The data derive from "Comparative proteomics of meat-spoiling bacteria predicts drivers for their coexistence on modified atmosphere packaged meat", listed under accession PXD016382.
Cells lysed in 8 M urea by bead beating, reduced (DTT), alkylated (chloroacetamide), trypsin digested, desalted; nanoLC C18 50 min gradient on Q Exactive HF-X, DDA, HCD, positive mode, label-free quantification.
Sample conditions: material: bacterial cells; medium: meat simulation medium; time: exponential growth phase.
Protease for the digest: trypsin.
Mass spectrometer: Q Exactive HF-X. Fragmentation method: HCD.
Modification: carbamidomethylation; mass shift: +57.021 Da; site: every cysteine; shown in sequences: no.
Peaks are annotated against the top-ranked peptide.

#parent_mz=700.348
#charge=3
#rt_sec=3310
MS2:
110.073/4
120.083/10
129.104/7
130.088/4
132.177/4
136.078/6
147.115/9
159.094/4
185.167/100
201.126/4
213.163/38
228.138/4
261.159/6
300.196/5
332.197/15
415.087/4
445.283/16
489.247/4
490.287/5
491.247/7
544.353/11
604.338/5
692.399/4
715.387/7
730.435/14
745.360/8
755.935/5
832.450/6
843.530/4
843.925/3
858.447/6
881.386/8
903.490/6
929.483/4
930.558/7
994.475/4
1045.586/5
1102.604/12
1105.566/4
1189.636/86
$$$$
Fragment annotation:
mz,ion
147.115,y1
491.247,y5
604.338,y6
832.450,y8
903.490,y9
1105.566,y11
881.386,b9
994.475,b10
129.104,y1-H2O
130.088,y1-NH3
110.073,imm. H
Proposed peptide: GHLSNEDGAIAMAEVLGDATK
P(correct): 90%
Mods: none; Elemental formula: C87H143N25O33S; Monoisotopic mass: 2098.0001 Da; Cleavages seen: 7 of 20; Taxon: Carnobacterium maltaromaticum